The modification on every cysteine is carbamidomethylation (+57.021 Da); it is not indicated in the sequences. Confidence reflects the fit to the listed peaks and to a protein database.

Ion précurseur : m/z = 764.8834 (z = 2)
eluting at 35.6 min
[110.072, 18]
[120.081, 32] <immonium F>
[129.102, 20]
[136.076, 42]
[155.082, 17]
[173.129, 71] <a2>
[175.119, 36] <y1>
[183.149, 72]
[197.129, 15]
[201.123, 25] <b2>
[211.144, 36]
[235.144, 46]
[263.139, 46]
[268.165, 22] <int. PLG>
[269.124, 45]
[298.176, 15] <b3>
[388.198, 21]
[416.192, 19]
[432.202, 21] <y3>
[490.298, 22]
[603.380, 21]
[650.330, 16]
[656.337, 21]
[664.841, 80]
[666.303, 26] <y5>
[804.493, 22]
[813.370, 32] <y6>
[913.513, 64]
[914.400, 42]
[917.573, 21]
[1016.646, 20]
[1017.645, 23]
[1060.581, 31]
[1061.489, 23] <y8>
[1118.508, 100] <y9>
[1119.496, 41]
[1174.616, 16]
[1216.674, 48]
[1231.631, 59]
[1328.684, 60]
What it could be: {"SLPLGFTFSFPCR": "99%"}
Modifications: only the fixed ones
Calculated monoisotopic mass: 1527.7544 Da
Precursor mass error: -1.4 ppm
Matched intensity: 29%
Bonds covered: 8 of 12
Observed mass: 1527.752 Da
Order taken from the database: S1-L2, F6-T7, S9-F10, P11-C12

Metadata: Sample organism: Homo sapiens. The sample: run type: fraction series; strain: MHCC97H; material: cells; health: hepatocellular carcinoma; method: Q Exactive, data-dependent LC-MS/MS; fraction: fraction 21. Spectra were acquired by HCD fragmentation.